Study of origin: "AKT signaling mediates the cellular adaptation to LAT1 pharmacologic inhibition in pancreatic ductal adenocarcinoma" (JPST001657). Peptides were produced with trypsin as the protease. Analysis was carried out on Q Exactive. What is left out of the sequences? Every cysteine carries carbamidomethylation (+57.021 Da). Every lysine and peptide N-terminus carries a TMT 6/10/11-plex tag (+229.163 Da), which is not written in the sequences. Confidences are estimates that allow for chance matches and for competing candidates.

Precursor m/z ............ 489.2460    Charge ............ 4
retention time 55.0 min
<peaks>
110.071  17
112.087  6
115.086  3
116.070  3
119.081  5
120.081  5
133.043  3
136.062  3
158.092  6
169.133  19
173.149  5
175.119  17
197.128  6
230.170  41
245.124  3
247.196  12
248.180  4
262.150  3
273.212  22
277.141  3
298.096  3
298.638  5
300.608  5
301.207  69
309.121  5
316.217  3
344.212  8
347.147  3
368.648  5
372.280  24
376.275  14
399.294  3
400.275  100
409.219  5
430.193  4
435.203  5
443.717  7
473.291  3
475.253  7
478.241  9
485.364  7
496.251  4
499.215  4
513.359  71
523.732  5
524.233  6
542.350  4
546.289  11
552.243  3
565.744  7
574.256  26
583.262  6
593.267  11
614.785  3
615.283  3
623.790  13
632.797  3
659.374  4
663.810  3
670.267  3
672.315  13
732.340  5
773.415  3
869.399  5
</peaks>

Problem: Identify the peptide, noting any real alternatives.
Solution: AVLPVTCHRDS[Phospho]FSR, probability 95%

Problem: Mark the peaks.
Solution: y1 175.12, y2 262.15, y3 409.22, b1 301.21, b2 400.28, b3 513.36, y1-NH3 158.09, y2-NH3 245.12, y4-H3PO4 478.24, y5-H3PO4 593.27, y7-H3PO4++ 443.72, y8-H3PO4++ 523.73, y9-H3PO4++ 574.26, y10-H3PO4++ 623.79, y11-H3PO4++ 672.32, a1 273.21, a2 372.28, a3 485.36, PV-CO internal 169.13, PV internal 197.13, CH internal 298.10, imm. H 110.07, imm. R-NH3 112.09, imm. F 120.08, imm. C(cam) 133.04, cleaved tag 230.17, y8-H3PO4++ 13C 524.23

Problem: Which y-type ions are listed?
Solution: y1, y2 and y3.

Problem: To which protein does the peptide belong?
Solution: Dedicator of cytokinesis protein 7 (DOCK7, Q96N67), residues 2119 to 2132.

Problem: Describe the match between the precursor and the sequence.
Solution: Error in ppm: +2.8 (calculated m/z 489.2446).